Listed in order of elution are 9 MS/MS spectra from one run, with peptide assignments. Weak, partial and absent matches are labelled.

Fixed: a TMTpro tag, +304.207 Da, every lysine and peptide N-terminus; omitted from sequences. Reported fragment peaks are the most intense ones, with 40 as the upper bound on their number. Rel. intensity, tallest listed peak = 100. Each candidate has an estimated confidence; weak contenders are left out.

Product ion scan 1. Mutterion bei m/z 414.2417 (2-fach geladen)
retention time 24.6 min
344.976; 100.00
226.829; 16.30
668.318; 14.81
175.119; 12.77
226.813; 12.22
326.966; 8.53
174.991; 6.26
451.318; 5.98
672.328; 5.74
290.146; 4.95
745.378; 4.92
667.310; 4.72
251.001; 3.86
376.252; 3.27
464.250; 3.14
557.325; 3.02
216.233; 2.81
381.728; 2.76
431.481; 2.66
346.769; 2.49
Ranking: unassigned

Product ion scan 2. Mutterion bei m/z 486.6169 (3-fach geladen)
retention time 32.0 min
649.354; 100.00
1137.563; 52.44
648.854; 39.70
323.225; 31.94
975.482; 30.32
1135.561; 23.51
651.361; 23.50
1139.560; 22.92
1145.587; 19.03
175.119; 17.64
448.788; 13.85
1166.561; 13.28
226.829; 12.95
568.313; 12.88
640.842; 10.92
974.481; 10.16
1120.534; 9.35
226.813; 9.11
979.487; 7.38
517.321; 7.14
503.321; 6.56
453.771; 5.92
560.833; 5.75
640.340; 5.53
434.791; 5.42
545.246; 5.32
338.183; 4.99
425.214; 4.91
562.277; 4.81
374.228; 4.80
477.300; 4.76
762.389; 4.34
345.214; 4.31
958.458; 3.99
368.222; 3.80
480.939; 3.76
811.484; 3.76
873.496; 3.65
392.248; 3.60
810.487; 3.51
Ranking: none found

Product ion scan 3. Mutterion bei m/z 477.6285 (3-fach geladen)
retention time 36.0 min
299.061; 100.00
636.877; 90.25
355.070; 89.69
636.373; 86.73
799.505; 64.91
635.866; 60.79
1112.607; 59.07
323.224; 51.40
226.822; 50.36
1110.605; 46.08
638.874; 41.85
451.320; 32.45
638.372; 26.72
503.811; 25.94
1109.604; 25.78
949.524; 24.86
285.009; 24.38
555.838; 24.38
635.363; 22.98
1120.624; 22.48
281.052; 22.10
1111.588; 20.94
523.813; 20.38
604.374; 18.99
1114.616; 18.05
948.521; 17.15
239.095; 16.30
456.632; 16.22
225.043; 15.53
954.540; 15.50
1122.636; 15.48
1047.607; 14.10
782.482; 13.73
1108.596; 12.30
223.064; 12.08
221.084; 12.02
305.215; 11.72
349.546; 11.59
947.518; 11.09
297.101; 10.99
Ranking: unidentified

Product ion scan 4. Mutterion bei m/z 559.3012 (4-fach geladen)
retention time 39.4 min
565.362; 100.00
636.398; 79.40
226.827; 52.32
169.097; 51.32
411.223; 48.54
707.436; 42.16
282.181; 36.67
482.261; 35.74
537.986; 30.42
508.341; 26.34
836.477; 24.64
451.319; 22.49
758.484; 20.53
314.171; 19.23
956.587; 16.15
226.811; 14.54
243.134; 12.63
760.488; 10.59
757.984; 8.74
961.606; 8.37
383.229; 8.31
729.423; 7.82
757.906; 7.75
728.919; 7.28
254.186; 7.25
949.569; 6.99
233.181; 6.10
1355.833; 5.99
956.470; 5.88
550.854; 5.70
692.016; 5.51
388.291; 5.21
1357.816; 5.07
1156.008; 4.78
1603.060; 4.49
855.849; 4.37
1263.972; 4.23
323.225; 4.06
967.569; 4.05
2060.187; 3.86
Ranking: no peptide assigned

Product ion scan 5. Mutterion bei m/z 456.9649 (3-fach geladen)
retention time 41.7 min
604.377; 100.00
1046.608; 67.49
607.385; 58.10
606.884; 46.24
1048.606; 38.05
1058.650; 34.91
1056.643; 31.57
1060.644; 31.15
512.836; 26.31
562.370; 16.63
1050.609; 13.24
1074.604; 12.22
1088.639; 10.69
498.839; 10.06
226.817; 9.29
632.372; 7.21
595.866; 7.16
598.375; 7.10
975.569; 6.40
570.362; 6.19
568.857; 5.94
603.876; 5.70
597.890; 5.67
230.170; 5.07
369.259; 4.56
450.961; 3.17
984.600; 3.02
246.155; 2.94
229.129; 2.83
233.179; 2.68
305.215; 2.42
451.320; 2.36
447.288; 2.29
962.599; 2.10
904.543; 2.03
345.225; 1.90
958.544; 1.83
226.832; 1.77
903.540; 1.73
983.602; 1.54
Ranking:
1. KSSLVAR (possible, 60%)
2. other (possible, 40%)
Explained peaks: 229.129 -> y2-17, 246.155 -> y2, 305.215 -> intact tag, 345.225 -> y3, 369.259 -> b1(2+), 447.288 -> b3-18(2+), 450.961 -> precursor-18(3+), 512.836 -> b4(2+), 562.370 -> b5(2+), 597.890 -> b6(2+), 632.372 -> y6

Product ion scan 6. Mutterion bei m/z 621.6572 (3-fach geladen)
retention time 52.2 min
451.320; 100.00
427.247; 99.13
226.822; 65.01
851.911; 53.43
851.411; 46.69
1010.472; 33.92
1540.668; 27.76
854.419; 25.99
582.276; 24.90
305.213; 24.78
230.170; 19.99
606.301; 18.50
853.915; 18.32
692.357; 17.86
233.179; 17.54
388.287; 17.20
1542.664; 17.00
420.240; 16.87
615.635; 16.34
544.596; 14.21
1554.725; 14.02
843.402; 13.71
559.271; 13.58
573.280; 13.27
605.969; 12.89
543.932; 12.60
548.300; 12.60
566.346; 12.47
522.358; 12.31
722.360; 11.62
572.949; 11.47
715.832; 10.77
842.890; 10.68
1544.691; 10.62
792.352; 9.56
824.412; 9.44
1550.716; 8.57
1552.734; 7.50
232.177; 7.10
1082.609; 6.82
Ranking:
1. DQFEADMRDK (probable, 90%)
Explained peaks: 305.213 -> intact tag, 420.240 -> b1, 427.247 -> y4(2+), 451.320 -> y1, 548.300 -> b2, 566.346 -> y2, 722.360 -> y9(2+), 824.412 -> b4, 1010.472 -> b6

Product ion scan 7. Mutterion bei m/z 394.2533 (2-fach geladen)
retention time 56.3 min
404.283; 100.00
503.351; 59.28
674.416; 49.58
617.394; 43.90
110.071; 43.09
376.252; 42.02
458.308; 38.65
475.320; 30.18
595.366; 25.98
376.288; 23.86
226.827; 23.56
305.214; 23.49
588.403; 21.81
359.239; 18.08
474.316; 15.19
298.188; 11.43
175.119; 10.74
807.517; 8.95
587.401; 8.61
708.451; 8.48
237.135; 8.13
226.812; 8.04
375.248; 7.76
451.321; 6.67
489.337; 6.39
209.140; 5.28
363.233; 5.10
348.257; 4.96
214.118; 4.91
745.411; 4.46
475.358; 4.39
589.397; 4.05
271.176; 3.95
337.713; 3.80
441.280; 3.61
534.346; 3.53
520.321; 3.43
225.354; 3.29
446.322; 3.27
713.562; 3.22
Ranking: no confident match
Several fragments fit a peptide of similar m/z: AVLHVALR (3+), giving 175.119 -> y1, 359.239 -> y3, 458.308 -> y4, 475.320 -> b2, 588.403 -> b3, 595.366 -> y5, 708.451 -> y6, 807.517 -> y7

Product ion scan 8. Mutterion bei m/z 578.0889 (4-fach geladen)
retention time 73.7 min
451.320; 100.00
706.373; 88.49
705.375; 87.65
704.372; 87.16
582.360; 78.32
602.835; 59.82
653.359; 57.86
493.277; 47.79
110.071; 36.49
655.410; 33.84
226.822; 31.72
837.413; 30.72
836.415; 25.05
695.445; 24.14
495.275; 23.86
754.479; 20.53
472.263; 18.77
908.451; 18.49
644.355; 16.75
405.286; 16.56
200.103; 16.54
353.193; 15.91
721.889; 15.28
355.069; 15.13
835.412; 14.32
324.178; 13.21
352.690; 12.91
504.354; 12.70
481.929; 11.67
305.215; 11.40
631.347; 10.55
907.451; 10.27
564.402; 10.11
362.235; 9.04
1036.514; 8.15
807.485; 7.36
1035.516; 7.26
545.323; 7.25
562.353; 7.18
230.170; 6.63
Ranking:
1. RPFVIGDDTHLVGFK (likely, 80%)
2. other (unlikely, 20%)
Explained peaks: 110.071 -> imm(H), 305.215 -> intact tag, 451.320 -> y1, 545.323 -> b7(2+), 602.835 -> b8(2+), 644.355 -> b9-18(2+), 653.359 -> b9(2+), 655.410 -> y3, 721.889 -> b10(2+), 754.479 -> y4

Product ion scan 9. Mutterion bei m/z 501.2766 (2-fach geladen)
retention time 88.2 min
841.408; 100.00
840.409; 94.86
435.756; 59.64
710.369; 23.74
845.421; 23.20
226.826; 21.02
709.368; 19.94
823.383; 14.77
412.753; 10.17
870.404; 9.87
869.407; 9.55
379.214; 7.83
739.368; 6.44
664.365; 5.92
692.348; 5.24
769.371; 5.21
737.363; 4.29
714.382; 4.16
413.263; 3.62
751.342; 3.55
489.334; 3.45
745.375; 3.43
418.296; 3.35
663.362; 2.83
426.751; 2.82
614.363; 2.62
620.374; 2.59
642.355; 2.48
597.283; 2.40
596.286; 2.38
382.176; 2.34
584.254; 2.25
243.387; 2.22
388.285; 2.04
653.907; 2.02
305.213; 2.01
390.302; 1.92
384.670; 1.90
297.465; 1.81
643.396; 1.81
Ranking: unidentified

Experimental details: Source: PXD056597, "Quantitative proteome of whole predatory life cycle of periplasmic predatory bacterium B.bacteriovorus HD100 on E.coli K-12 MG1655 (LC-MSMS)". Taxon: Bdellovibrio bacteriovorus HD100. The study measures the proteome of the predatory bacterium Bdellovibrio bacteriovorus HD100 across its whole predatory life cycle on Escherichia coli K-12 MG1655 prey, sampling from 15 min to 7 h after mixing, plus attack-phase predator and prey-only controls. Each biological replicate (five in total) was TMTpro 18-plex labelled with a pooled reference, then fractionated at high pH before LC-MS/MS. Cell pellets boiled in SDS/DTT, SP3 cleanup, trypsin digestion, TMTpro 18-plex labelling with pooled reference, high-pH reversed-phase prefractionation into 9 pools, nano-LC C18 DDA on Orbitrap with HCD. Cleaved with trypsin. The instrument was Orbitrap Fusion Lumos.